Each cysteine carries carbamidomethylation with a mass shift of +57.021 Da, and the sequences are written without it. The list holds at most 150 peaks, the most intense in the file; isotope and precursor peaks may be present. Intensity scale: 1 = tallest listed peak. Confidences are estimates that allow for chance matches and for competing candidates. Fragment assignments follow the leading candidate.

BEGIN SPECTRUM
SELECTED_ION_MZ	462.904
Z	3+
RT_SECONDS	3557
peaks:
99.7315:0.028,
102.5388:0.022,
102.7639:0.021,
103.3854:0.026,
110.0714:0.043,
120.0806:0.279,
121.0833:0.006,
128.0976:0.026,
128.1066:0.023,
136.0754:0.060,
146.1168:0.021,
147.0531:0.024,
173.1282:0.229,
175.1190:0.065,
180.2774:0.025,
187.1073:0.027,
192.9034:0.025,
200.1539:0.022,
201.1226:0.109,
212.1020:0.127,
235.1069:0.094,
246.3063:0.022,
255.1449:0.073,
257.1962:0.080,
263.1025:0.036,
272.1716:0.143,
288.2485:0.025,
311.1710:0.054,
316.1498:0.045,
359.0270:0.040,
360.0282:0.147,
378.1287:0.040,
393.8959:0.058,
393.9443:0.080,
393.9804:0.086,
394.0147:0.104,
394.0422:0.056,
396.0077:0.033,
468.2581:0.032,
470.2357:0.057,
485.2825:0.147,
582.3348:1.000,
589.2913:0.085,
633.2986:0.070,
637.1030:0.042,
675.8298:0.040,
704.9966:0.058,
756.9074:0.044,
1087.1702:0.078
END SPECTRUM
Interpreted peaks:
120.0806: imm F
121.0833: imm F M+1
173.1282: a2
175.1190: y1
201.1226: b2
212.1020: int(PN)
235.1069: int(DF-CO)
255.1449: y2-NH3
263.1025: int(DF)
272.1716: y2
311.1710: int(PNV)
316.1498: b3
378.1287: int(DFD)
468.2581: y4-NH3
485.2825: y4
582.3348: y5
Best match: SLDFDNLPNVPR
Estimated confidence: confident, 99%
Matched intensity: 61%; Bond coverage: 6 of 11; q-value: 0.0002; From protein: Acyl-coenzyme A thioesterase 8 (A0A5K4F0G6); Location: 148-159; Organism: Schistosoma mansoni

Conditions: The biological source of the sample is Schistosoma mansoni. Conditions of this sample: material: esophageal fragment of adult worm; time: adult, 45 days after mouse infection. The enzyme used for digestion was trypsin. Instrument = Q Exactive HF.